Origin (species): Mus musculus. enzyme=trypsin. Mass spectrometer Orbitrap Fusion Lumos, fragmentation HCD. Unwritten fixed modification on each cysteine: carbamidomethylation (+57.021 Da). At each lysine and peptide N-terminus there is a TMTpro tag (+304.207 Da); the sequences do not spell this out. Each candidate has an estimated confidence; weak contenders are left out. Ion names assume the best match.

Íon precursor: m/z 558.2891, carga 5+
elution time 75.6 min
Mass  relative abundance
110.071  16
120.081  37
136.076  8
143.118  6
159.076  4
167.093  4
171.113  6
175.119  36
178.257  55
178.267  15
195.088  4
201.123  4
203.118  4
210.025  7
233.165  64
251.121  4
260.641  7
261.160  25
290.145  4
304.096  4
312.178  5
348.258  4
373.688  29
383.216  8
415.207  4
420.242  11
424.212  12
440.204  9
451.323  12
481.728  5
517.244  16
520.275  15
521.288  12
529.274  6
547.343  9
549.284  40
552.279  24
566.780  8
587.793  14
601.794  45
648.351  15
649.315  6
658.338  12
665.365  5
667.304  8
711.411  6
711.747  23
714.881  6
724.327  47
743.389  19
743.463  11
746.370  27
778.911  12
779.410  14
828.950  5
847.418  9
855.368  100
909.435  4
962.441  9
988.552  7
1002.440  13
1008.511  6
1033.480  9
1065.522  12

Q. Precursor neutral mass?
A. 2786.409 Da, obtained as 5 × (m/z − 1.00728).

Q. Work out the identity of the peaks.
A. 110.071 -> immonium H | 143.118 -> internal IG-CO | 167.093 -> internal GH-CO | 171.113 -> internal IG | 175.119 -> y1 | 195.088 -> internal GH | 201.123 -> internal VT | 260.641 -> y4^2 | 312.178 -> y2 | 373.688 -> y6^2 | 383.216 -> y3 | 415.207 -> y7-H2O^2 | 420.242 -> b1 | 424.212 -> y7^2 | 481.728 -> y8^2 | 517.244 -> y9^2 | 520.275 -> y4 | 521.288 -> a2 | 549.284 -> b2 | 566.780 -> y10^2 | 601.794 -> b8^2 | 648.351 -> b3 | 649.315 -> y5 | 658.338 -> b9^2 | 714.881 -> b10^2 | 743.389 -> b11^2 | 746.370 -> y6 | 778.911 -> b12^2 | 779.410 -> b12^2 iso1 | 847.418 -> y7 | 909.435 -> b5 | 962.441 -> y8 | 1033.480 -> y9 | 1065.522 -> b7

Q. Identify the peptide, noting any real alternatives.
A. DEVTCVGHIIGAVVADTPEHAHR 99%

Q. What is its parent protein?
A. Xanthine dehydrogenase/oxidase (Xdh, Q00519), residues 661 to 683.

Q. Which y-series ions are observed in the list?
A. y1, y2, y3, y4, y5, y6, y7, y8, y9 and y10.

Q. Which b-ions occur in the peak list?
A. b1, b2, b3, b5, b7, b8, b9, b10, b11 and b12.